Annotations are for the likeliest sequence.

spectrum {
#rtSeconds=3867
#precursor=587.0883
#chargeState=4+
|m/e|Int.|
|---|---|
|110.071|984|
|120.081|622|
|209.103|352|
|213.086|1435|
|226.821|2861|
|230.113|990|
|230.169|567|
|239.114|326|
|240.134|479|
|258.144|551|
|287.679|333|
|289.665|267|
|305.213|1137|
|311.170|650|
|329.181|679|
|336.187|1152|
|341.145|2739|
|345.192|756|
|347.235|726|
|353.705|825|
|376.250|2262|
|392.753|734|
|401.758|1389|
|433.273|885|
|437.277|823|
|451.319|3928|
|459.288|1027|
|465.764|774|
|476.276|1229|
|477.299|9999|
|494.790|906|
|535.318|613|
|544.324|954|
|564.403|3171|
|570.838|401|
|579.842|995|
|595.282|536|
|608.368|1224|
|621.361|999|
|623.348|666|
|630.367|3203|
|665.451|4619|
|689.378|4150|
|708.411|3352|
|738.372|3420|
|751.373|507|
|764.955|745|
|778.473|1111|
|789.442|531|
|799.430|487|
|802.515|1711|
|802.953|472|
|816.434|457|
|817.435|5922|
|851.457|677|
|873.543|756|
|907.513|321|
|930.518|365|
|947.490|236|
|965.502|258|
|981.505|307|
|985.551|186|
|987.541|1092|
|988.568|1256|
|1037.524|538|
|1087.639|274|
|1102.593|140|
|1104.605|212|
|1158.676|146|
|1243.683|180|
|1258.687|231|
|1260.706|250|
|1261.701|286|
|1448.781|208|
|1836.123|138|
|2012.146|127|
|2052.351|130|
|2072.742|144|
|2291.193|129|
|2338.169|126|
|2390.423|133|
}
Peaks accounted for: 451.319 is y1 | 564.403 is y2 | 665.451 is y3 | 802.515 is y4 | 401.758 is y4^2 | 873.543 is y5 | 437.277 is y5^2 | 988.568 is y6 | 494.790 is y6^2 | 1087.639 is y7 | 544.324 is y7^2 | 1158.676 is y8 | 579.842 is y8^2 | 630.367 is y9^2 | 708.411 is y11^2 | 764.955 is y12^2 | 985.551 is y16^2 | 376.250 is b1 | 477.299 is b2 | 689.378 is b4 | 817.435 is b5 | 930.518 is b6 | 987.541 is b7 | 1258.687 is b10 | 392.753 is y4-H2O^2 | 535.318 is y7-H2O^2 | 570.838 is y8-H2O^2 | 621.361 is y9-H2O^2 | 459.288 is b2-H2O | 799.430 is b5-H2O | 789.442 is a5 | 209.103 is internal-AH | 213.086 is internal-PD | 239.114 is internal-HT | 240.134 is internal-GVT-H2O | 258.144 is internal-GVT | 329.181 is internal-GVTA | 341.145 is internal-PDQ | 110.071 is imm(H) | 305.213 is intact tag
Top candidate: (+304.21)-ATPDQLGVTAVDAHTLK(+304.21) - 99%
Mods: a TMTpro tag on the N-terminus and a TMTpro tag on K17
Calculated monoisotopic mass: 2344.3248 Da
Share of listed intensity explained: 72%
Bonds covered: 15 of 16
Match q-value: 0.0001
Residues the ladder does not order: P3-D4

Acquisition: Enzymatic digestion was performed using trypsin. Measurements were performed with Orbitrap Fusion Lumos as the instrument.